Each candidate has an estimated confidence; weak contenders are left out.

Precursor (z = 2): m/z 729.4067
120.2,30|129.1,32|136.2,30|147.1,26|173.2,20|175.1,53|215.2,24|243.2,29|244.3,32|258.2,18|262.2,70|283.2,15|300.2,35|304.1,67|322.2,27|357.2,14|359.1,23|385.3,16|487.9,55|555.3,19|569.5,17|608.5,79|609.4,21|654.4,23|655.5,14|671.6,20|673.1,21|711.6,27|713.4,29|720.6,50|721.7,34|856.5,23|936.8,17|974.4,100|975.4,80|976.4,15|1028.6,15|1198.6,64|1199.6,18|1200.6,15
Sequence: IEGLSSTVVGRPSR [very high, 99%]
Modifications: none
Monoisotopic mass: 1456.7998 Da
Precursor error: -0.6 ppm
Cleavages seen: 7 of 13
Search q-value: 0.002
Source protein: BTB/POZ domain-containing protein 8 (Btbd8, D3YUB6)
Fragment matches: [(608.5, "y12(2+)"), (262.2, "y2"), (175.1, "y1"), (720.6, "precursor-H2O(2+)"), (300.2, "b3"), (243.2, "b2"), (215.2, "a2"), (359.1, "y3"), (654.4, "y6-NH3"), (673.1, "y13(2+)"), (671.6, "y6"), (555.3, "y5-NH3"), (385.3, "a4"), (1028.6, "y10-NH3")]

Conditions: In terms of species, the sample is from Mus musculus. Sample details: strain: Swiss; material: brain synaptic membrane fraction; time: postnatal day 15; extract: immunoprecipitation, on-bead tryptic digest. The proteins were cleaved with trypsin. Tandem mass spectra were obtained on Orbitrap Fusion Lumos by means of HCD fragmentation. Low-resolution MS/MS; allow 0.5 m/z on fragment masses.